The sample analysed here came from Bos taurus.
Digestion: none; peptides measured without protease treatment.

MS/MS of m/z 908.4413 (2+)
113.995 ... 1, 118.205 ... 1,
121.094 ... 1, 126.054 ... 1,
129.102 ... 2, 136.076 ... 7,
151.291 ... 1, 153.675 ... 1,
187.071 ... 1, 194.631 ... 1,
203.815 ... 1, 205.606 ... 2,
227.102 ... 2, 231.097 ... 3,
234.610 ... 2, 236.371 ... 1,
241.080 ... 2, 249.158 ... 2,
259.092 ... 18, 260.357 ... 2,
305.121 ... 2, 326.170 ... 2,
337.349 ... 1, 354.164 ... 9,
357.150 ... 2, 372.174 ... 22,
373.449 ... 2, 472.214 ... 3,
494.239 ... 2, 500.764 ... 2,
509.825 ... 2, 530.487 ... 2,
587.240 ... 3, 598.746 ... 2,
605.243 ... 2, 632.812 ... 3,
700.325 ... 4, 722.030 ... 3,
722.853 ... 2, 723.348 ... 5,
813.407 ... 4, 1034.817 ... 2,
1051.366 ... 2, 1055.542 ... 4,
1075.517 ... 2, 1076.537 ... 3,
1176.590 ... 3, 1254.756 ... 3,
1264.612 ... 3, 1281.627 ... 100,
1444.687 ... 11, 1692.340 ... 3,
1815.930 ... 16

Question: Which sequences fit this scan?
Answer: EELYPEELLIDHQTS - almost certain, 99%

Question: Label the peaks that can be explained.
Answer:
Y immonium: 136.08
internal-PE: 227.10
a2: 231.10
b2-H2O: 241.08
b2: 259.09
b3-H2O: 354.16
b3: 372.17
y4: 472.21
y5: 587.24
y11-NH3 2+: 632.81
y6: 700.33
y12 2+: 722.85
y7: 813.41
y9: 1055.54
y11-NH3: 1264.61
y11: 1281.63
y12: 1444.69

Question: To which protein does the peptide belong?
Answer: TRAF-type zinc finger domain-containing protein 1 (TRAFD1, Q58D05), residues 296 to 310.

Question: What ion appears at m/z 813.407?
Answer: The peak at m/z 813.407 is assigned to y7, which represents the last 7 residues (LIDHQTS), charge 1+.

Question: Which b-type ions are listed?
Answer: b2 and b3.